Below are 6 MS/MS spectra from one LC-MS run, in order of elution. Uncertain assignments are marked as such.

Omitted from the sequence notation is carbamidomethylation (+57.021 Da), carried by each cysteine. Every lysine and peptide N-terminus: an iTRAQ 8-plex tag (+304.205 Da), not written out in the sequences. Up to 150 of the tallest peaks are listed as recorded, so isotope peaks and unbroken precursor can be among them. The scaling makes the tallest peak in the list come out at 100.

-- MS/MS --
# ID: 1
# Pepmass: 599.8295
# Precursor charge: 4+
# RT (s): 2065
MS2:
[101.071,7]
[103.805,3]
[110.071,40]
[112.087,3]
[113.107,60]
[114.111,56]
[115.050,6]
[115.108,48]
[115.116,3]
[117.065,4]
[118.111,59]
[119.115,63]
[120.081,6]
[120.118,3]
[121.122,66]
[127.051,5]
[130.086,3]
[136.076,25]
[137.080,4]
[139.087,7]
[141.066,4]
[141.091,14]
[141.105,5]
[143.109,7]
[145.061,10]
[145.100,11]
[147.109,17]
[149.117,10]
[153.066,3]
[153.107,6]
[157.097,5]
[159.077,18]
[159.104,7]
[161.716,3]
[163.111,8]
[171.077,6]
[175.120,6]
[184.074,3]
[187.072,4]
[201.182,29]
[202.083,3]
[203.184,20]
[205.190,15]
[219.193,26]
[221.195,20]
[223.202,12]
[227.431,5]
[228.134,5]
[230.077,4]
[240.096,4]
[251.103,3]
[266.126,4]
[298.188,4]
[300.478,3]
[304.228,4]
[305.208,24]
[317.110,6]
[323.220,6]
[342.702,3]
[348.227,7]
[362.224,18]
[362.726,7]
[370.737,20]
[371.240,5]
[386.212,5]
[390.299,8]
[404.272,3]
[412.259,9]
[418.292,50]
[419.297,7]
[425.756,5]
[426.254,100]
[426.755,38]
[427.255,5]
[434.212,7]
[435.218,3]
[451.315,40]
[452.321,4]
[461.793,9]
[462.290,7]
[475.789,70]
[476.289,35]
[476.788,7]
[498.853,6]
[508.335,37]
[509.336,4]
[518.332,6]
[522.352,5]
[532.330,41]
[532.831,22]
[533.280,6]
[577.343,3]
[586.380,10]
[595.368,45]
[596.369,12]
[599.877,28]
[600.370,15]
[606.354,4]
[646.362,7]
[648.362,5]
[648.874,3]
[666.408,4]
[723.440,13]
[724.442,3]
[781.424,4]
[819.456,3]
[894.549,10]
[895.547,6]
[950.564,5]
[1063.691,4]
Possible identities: {"IPAHQVLYSTSGGN[Deamidated]ASGK": "85%", "IPAHQVLYSTSGGNASGK with an M+1 precursor": "5%"}
The 1 Da shift has two readings: isotope or deamidation.
Peaks accounted for, assuming the first: 426.254: b5^2; 475.789: b6^2; 121.122: reporter ion; 119.115: reporter ion; 113.107: reporter ion; 118.111: reporter ion; 114.111: reporter ion; 418.292: b1; 115.108: reporter ion; 595.368: y3; 532.330: b7^2; 110.071: immonium H; 451.315: y1; 426.755: b5^2+i; 508.335: y2; 476.289: b6^2+i; 136.076: immonium Y; 305.208: tag ion; 532.831: b7^2+i; 159.077: internal-AS; 362.224: b4^2; 723.440: b4; 596.369: y3+i; 586.380: b3; 145.061: internal-SG; 390.299: a1; 646.362: internal-PAHQVL; 362.726: b4^2+i; 434.212: internal-PAHQ; 101.071: immonium Q; 476.788: b6^2+2i; 419.297: b1+i; 533.280: y9-H2O^2; 115.050: internal-GG; 317.110: internal-SGGN[Deamidated]; 228.134: internal-QV; 427.255: b5^2+2i; 950.564: b6; 127.051: internal-SG-H2O; 648.362: b9-H2O^2; 230.077: internal-GGN[Deamidated]; 509.336: y2+i; 117.065: internal-SG-CO; 452.321: y1+i; 781.424: y5; 298.188: y3^2; 137.080: immonium Y+i; 141.066: internal-AS-H2O; 666.408: y4; 187.072: internal-N[Deamidated]A; 724.442: b4+i; 115.116: reporter ion; 435.218: internal-PAHQ+i; 251.103: internal-YS; 202.083: internal-SGG; 120.118: reporter ion

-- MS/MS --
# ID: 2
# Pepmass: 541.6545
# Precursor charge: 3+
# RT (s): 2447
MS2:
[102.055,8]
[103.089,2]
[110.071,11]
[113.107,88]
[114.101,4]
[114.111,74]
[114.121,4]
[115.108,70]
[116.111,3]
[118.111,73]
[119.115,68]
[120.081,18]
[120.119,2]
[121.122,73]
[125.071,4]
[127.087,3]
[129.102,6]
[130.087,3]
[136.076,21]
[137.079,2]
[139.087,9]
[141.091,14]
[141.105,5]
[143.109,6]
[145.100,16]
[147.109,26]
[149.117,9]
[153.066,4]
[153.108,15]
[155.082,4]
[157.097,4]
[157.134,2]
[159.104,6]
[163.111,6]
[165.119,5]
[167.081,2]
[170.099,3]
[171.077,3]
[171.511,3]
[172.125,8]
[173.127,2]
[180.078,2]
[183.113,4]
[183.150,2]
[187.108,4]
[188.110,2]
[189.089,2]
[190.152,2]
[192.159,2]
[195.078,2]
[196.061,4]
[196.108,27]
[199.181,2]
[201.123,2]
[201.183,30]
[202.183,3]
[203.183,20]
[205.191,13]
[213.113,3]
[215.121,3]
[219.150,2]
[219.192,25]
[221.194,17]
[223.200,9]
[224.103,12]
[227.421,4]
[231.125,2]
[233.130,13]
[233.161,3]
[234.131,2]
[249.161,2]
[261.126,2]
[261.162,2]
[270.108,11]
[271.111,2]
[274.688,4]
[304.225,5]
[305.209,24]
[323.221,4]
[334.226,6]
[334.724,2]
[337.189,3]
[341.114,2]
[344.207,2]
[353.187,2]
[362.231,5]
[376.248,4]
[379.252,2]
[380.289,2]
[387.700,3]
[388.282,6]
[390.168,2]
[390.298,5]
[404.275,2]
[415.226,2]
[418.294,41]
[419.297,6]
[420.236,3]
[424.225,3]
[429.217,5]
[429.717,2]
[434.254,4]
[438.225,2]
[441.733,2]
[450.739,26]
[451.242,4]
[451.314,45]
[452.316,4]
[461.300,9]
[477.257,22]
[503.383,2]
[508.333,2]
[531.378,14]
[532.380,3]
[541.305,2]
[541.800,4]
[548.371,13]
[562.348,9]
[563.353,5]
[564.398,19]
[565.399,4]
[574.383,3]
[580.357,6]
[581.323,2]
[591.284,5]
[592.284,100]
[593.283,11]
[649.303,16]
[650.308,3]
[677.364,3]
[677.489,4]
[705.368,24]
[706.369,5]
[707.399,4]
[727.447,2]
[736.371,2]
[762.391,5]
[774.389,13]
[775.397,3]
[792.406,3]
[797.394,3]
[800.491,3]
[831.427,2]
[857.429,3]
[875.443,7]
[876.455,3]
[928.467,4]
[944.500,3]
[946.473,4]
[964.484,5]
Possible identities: not identified

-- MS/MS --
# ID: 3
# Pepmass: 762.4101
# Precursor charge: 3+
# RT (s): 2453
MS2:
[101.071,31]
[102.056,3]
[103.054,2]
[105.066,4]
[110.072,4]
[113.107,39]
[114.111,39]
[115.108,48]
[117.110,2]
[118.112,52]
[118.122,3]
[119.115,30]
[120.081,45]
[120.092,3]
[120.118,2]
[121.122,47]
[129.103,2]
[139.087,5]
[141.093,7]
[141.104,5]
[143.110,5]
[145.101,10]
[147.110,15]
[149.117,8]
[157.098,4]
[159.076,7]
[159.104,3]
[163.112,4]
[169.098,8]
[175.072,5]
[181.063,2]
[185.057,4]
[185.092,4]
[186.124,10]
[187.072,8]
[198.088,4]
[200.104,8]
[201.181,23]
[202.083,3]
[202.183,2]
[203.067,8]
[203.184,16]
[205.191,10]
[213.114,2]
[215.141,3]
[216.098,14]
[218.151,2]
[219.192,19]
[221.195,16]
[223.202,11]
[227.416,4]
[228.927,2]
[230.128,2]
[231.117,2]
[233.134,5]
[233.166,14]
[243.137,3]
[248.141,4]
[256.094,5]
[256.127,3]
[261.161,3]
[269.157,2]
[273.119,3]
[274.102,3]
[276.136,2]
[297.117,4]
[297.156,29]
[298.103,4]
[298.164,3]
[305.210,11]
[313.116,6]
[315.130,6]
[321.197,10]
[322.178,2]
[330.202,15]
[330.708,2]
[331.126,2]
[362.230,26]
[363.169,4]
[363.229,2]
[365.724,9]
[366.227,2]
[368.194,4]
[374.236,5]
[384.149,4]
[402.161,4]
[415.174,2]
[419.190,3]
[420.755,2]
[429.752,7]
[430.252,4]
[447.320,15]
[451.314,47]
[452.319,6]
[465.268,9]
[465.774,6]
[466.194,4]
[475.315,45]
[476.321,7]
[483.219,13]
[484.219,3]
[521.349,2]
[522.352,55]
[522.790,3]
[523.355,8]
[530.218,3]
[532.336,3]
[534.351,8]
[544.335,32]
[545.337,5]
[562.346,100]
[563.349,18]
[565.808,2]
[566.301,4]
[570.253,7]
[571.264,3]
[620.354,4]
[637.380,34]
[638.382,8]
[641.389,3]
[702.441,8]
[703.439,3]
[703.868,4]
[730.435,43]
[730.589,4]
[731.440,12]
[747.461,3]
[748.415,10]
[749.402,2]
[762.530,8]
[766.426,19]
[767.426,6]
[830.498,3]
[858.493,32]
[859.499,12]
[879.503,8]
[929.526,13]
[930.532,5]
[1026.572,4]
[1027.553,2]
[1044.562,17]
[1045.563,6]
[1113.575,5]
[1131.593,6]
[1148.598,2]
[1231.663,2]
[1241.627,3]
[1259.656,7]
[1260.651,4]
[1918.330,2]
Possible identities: {"GLSPAQADSQFLEN[Deamidated]AK": "99%"}
Peaks accounted for: 562.346: b3; 522.352: y2; 118.112: reporter ion; 115.108: reporter ion; 121.122: reporter ion; 451.314: y1; 475.315: b2; 730.435: b5; 114.111: reporter ion; 113.107: reporter ion; 637.380: y3; 858.493: b6; 544.335: b3-H2O; 101.071: immonium Q; 119.115: reporter ion; 297.156: internal-PAQ; 362.230: b1; 766.426: y4; 563.349: b3+i; 1044.562: b8; 447.320: a2; 216.098: internal-SQ; 483.219: internal-PAQAD; 929.526: b7; 731.440: b5+i; 859.499: b6+i; 305.210: tag ion; 748.415: y4-H2O; 534.351: a3; 187.072: internal-AD; 169.098: internal-PA; 638.382: y3+i; 203.067: internal-DS; 879.503: y5; 702.441: a5; 523.355: y2+i; 476.321: b2+i; 1259.656: b10; 159.076: internal-AD-CO; 315.130: internal-QAD; 767.426: y4+i; 1131.593: b9; 1045.563: b8+i; 452.319: y1+i; 930.532: b7+i; 175.072: internal-DS-CO; 1113.575: b9-H2O; 545.337: b3-H2O+i; 198.088: internal-SQ-H2O; 1026.572: y6; 620.354: y3-NH3; 1260.651: b10+i; 185.092: internal-SP; 402.161: internal-QADS; 157.098: internal-SP-CO; 118.122: reporter ion; 703.439: a5+i; 830.498: a6; 102.056: immonium E; 641.389: b4-H2O; 274.102: internal-ADS; 1241.627: b10-H2O; 256.127: internal-SPA; 484.219: internal-PAQAD+i; 749.402: y4-NH3; 331.126: internal-DSQ; 120.118: reporter ion; 117.110: reporter ion

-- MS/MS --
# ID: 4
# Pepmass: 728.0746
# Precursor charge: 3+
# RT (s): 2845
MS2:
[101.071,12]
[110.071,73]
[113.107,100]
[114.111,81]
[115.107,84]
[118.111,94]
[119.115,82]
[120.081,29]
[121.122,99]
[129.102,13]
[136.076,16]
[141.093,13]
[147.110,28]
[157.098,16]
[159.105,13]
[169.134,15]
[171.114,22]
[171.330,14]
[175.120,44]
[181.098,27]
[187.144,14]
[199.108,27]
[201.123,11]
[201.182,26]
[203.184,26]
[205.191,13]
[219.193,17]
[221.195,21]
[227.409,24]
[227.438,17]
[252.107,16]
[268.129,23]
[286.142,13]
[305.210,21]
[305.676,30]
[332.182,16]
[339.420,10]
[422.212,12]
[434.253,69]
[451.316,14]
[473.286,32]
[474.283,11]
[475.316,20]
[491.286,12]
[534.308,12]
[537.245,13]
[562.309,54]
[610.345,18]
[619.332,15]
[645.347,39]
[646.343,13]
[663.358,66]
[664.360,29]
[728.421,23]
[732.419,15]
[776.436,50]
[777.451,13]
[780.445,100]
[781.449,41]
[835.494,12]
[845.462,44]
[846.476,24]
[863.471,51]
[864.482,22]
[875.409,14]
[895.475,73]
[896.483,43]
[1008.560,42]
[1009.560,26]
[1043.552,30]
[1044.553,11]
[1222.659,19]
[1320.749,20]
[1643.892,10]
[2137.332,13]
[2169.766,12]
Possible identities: {"EQTLSPTIIN[Deamidated]GLHNIAR": "90%"}
Peaks accounted for: 780.445: y7; 113.107: reporter ion; 121.122: reporter ion; 118.111: reporter ion; 115.107: reporter ion; 119.115: reporter ion; 114.111: reporter ion; 110.071: immonium H; 895.475: y8; 434.253: b1; 663.358: b3; 562.309: b2; 863.471: b5; 776.436: b4; 175.120: y1; 845.462: b5-H2O; 896.483: y8+i; 1008.560: y9; 781.449: y7+i; 645.347: b3-H2O; 473.286: y4; 1043.552: b7-H2O; 305.676: y5^2; 664.360: b3+i; 199.108: internal-PT; 181.098: internal-PT-H2O; 1009.560: y9+i; 846.476: b13-H2O^2; 268.129: internal-SPT-H2O; 171.114: internal-GL; 864.482: b5+i; 305.210: tag ion; 610.345: y5; 252.107: internal-HN; 286.142: internal-SPT; 534.308: a2; 101.071: immonium Q; 422.212: internal-GLHN; 201.123: internal-LS; 1044.553: b7-H2O+i

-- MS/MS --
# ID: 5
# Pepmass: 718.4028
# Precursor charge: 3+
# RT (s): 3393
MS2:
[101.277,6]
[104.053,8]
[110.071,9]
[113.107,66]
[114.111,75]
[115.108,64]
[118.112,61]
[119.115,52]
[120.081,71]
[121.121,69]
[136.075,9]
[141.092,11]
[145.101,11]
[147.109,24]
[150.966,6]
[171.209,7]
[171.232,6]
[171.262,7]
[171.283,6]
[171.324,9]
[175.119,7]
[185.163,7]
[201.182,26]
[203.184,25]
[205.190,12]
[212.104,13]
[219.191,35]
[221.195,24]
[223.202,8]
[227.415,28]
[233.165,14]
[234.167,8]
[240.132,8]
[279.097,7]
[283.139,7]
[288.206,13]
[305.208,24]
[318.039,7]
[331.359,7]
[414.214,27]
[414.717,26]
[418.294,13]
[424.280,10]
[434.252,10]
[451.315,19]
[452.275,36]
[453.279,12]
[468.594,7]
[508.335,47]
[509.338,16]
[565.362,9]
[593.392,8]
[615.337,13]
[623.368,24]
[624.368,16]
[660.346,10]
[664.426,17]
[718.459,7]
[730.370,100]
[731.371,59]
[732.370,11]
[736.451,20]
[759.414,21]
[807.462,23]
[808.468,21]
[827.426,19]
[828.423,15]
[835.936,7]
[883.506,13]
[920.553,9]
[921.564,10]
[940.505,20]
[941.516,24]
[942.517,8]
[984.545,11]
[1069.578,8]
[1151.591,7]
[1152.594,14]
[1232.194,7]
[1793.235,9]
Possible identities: {"FYDPLAGTVFIDGK with an M+2 precursor": "99%"}
Peaks accounted for: 730.370: b3; 114.111: reporter ion; 121.121: reporter ion; 113.107: reporter ion; 115.108: reporter ion; 118.112: reporter ion; 731.371: b3+i; 119.115: reporter ion; 508.335: y2; 452.275: b1; 941.516: b5+i; 623.368: y3; 940.505: b5; 736.451: y4; 827.426: b4; 451.315: y1; 509.338: y2+i; 624.368: y3+i; 828.423: b4+i; 1152.594: b8-H2O+i; 883.506: y5; 615.337: b2; 453.279: b1+i; 732.370: b3+2i; 424.280: a1; 136.075: immonium Y; 942.517: b5+2i; 1151.591: b8-H2O

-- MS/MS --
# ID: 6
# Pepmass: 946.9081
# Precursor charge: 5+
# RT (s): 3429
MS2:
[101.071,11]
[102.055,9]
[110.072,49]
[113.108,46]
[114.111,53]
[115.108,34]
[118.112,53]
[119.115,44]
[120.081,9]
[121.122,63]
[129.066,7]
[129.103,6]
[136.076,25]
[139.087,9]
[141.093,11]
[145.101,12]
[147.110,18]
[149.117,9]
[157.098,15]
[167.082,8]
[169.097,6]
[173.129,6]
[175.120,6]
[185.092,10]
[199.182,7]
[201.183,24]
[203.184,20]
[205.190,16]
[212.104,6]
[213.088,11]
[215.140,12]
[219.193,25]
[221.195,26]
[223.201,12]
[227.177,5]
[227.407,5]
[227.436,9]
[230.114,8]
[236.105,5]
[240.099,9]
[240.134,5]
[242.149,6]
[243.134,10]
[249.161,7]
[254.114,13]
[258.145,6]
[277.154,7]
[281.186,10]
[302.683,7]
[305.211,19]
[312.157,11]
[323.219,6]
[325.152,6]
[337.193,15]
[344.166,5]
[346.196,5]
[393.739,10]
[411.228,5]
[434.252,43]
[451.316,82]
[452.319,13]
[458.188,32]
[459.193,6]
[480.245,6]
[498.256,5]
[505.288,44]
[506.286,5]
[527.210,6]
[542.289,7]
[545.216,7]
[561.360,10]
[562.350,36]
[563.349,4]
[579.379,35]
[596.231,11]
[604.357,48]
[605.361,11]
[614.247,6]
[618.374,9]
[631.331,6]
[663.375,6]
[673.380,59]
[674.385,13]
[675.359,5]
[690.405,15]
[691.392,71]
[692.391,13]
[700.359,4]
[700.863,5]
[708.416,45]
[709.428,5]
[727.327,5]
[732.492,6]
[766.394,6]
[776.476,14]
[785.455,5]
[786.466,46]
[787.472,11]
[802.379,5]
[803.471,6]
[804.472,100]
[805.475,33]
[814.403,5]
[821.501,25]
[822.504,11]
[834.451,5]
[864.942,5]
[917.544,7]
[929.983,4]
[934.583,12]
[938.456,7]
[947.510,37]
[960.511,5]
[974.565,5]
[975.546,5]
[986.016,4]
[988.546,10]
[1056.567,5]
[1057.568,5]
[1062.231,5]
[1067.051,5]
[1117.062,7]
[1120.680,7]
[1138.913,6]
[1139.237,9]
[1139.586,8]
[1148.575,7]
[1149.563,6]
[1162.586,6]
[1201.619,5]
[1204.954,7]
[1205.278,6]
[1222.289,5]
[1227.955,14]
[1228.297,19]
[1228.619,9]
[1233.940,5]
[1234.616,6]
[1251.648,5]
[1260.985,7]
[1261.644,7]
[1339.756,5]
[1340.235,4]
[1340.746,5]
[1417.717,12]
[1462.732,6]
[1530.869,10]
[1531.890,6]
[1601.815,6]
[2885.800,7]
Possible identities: unassigned

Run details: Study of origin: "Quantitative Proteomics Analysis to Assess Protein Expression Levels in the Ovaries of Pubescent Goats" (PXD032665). The sample was taken from Capra hircus. Recorded for this sample: strain: Anhui white goat; material: ovary; itraq mix: prepubertal and pubertal ovaries. The digesting enzyme was trypsin. MS/MS acquired on Q Exactive HF.